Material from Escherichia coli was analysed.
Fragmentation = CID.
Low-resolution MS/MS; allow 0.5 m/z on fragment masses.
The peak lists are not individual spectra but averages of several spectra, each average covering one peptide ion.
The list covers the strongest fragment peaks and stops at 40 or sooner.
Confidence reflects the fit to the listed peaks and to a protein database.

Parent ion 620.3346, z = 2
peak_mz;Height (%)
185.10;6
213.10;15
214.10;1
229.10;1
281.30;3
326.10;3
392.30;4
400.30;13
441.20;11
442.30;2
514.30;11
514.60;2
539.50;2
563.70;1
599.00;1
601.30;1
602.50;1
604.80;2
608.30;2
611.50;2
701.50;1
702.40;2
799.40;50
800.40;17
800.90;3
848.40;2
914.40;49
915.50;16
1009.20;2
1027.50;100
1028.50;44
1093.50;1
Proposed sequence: LVIDPYFSGTK (confident, 99%)
Modified residues: none
Molecular formula: C59H90N12O17
Theoretical neutral mass: 1238.6547 Da
Intensity explained: 93%
Fragment matches: 392.30 = y4, 702.40 = y6 +YF, 799.40 = y7 +P, 400.30 = y7^2, 914.40 = y8 +D, 1027.50 = y9 +I, 514.30 = y9^2, 213.10 = b2 +LV, 326.10 = b3 +I, 441.20 = b4 +D, 848.40 = b7 +PYF, 1093.50 = b10 +SGT, 185.10 = a2, 611.50 = p-H2O^2, 442.30 = b4 isotope, 800.40 = y7 isotope, 915.50 = y8 isotope, 1028.50 = y9 isotope